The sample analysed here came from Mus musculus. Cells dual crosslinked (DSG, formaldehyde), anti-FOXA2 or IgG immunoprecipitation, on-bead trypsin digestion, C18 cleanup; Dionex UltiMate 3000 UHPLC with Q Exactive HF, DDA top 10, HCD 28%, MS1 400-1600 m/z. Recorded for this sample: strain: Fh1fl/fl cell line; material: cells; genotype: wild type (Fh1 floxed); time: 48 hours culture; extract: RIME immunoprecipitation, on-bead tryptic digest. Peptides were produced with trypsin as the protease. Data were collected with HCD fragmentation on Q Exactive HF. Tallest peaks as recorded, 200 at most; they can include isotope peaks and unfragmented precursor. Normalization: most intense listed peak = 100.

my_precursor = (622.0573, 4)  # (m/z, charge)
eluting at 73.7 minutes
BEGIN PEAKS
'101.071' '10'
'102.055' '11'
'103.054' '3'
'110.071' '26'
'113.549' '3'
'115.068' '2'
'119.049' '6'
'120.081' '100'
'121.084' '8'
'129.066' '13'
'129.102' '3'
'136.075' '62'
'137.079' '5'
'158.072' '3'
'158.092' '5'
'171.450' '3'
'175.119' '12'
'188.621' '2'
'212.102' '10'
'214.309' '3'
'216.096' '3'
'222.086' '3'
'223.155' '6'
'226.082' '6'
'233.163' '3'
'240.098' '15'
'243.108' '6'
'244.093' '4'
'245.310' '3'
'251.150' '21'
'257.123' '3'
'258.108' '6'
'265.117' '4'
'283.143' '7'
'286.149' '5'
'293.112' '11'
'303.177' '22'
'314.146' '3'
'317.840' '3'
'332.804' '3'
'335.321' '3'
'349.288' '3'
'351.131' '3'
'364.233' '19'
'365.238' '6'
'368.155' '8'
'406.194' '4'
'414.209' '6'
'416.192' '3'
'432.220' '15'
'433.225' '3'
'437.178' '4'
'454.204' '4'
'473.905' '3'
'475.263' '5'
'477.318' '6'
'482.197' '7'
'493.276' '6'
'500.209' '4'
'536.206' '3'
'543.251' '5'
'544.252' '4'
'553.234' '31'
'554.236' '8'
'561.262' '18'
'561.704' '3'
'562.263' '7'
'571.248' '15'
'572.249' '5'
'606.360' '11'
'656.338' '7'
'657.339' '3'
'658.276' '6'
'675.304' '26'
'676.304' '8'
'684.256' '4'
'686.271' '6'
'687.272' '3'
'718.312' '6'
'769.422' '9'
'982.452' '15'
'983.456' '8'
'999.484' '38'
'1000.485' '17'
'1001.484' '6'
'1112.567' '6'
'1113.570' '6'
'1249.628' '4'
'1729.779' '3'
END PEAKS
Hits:
1. EQQNAFYEILHLPNLNEEQR | 0.99
Modified residues: none
Elemental formula: C109H165N31O36
Theoretical neutral mass: 2484.2034 Da
Error: -1.3 ppm
Share of listed intensity explained: 82%
Protein match: Immunoglobulin G-binding protein A (spa, P38507)
Protein's organism: Staphylococcus aureus
Order not fixed by the main ion series: E1-Q2, Q3-N4, Y7-L10, P13-L15
Peak identities: 101.07 imm Q | 102.06 a1 | 110.07 imm H | 120.08 imm F | 121.08 imm F isotope | 136.08 imm Y | 137.08 imm Y isotope | 158.09 y1-NH3 | 175.12 y1 | 212.10 int PN | 216.10 int NE-CO | 223.16 int LH-CO | 226.08 int NE-H2O | 240.10 b2-H2O | 243.11 int QN | 244.09 int NE | 251.15 int LH | 257.12 int QQ | 258.11 b2 | 265.12 int YE-CO | 286.15 y2-NH3 | 293.11 int YE | 303.18 y2 | 314.15 int QNA | 364.23 int ILH | 365.24 int ILH isotope | 368.16 b3-H2O | 406.19 int YEI | 414.21 y3-H2O | 432.22 y3 | 433.23 y3 isotope | 477.32 int ILHL | 482.20 b4-H2O | 493.28 int EILH | 500.21 b4 | 543.25 y4-H2O | 553.23 b5-H2O | 554.24 b5-H2O isotope | 561.26 y4 | 562.26 y4 isotope | 571.25 b5 | 572.25 b5 isotope | 658.28 y5-NH3 | 675.30 y5 | 676.30 y5 isotope | 718.31 b6 | 982.45 y8-NH3 | 983.46 y8-NH3 isotope | 999.48 y8 | 1000.49 y8 isotope | 1001.48 y8 2nd isotope | 1112.57 y9 | 1113.57 y9 isotope | 1249.63 y10